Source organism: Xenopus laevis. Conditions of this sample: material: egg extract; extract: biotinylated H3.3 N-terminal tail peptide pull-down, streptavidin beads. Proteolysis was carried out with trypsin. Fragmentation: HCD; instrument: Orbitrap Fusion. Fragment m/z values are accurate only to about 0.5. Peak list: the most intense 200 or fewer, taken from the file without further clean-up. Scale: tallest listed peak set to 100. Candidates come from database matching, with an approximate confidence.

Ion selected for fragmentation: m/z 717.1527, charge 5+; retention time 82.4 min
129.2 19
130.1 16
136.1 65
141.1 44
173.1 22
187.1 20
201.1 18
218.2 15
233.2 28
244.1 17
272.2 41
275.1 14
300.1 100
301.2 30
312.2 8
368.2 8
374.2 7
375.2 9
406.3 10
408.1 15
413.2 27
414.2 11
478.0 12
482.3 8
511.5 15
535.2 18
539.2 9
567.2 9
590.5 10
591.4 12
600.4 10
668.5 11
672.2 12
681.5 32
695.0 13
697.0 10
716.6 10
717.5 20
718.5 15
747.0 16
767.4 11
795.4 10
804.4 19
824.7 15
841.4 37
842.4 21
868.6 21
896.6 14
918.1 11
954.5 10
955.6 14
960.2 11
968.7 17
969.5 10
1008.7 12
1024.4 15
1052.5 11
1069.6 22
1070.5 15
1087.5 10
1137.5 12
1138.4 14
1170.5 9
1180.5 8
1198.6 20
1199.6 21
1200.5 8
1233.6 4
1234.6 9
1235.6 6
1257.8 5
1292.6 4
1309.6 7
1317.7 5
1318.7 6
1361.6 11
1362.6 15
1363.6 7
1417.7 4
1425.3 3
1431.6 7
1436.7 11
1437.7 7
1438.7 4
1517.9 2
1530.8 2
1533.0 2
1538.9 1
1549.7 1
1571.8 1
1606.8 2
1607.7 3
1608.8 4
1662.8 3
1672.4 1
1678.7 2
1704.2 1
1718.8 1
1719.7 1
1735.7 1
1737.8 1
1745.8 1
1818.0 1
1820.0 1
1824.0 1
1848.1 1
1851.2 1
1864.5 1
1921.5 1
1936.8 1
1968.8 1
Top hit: LWLFGYDEQRQPLTVENMYEDISQDHVKK
P(correct): 99%
Molecular formula: C161H241N41O50S | Precursor mass error: -0.7 ppm | Intensity explained: 47% | Order not fixed by the main ion series: L1-W2, F4-D7, Q9-R10, S23-H26
Assignments: 136.1 imm(Y), 272.2 a2, 275.1 y2, 300.1 b2, 374.2 y3, 413.2 b3, 478.0 y8^2, 535.2 y9^2, 681.5 y11^2, 747.0 y12^2, 767.4 b12^2, 841.4 y7, 842.4 y7 13C, 868.6 y14^2, 896.6 y22^3, 918.1 y15^2, 954.5 y8, 968.7 y16^2, 1024.4 b8, 1052.5 y9-NH3, 1069.6 y9, 1070.5 y9 13C, 1137.5 y19^2, 1180.5 y10-H2O, 1198.6 y10, 1361.6 y11, 1362.6 b22-NH3^2 or b22-H2O^2, 1436.7 b11, 1437.7 b11 13C, 1606.8 y13